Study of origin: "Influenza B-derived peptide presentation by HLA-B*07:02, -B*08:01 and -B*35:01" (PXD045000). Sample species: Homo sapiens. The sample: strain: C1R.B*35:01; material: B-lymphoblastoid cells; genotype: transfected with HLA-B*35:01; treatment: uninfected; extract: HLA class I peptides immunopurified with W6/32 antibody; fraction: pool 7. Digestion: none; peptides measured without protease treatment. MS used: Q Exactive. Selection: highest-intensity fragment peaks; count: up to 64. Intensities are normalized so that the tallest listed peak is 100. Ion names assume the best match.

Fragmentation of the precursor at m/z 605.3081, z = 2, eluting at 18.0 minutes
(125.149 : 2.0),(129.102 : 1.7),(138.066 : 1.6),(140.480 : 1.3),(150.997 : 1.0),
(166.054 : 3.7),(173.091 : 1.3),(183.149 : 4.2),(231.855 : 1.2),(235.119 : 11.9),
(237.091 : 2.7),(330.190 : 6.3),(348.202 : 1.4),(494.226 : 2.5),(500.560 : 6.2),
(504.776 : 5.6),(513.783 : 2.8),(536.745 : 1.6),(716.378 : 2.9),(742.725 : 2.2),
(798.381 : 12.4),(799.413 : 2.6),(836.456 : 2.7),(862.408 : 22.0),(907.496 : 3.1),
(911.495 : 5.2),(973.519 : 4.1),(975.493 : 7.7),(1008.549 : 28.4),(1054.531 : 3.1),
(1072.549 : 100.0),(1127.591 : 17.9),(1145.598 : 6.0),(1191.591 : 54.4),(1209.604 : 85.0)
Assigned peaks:
- 166.054: y1
- 237.091: y2
- 494.226: y4
- 862.408: y7
- 975.493: y8
- 1072.549: y9
- 235.119: b2
- 348.202: b3
- 716.378: b6
- 973.519: b8
- 173.091: y2-CH4SO
- 911.495: y8-CH4SO
- 1008.549: y9-CH4SO
- 1054.531: y9-H2O
- 330.190: b3-H2O
- 513.783: b9-H2O 2+
- 1209.604: prec
Top candidate: HPLPRDEKAM[+15.9949]
Estimated probability: 0.99
Could also be: none
Elemental formula: C51H84N16O16S; Matched intensity: 70%; Cleavages seen: 6 of 9; Protein match: Phosphatidylinositol 4-phosphate 3-kinase C2 domain-containing subunit beta (PIK3C2B, O00750); Measured neutral mass: 1208.602 Da